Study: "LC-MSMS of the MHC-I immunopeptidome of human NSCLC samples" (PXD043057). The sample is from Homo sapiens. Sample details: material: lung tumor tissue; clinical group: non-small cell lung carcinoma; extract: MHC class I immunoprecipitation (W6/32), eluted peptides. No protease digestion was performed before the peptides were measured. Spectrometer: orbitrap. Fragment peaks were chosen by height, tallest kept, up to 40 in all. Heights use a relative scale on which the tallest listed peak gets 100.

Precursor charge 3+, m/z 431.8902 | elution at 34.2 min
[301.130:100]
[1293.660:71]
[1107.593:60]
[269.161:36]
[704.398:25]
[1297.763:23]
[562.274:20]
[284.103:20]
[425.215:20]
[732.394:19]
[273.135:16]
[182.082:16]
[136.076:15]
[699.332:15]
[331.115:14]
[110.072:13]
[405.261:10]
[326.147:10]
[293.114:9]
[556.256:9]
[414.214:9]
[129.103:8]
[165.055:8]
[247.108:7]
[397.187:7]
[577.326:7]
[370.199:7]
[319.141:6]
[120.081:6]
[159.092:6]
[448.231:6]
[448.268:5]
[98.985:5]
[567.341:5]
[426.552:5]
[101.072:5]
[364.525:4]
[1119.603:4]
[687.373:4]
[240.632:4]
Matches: {"RYKFHNSRW": 0.99}
Modified residues: none
Precursor mass error: -3.0 ppm
Intensity explained: 33%
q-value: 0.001
Peaks accounted for:
y(3)+ 448.23
y(4)+ 562.27
y(5)+ 699.33
b(3)+ 448.27
b(5)+ 732.39
b(4)-H2O+ 577.33
a(5)+ 704.40
precursor+ 1293.66
immonium H 110.07
immonium F 120.08
immonium Y 136.08
immonium W 159.09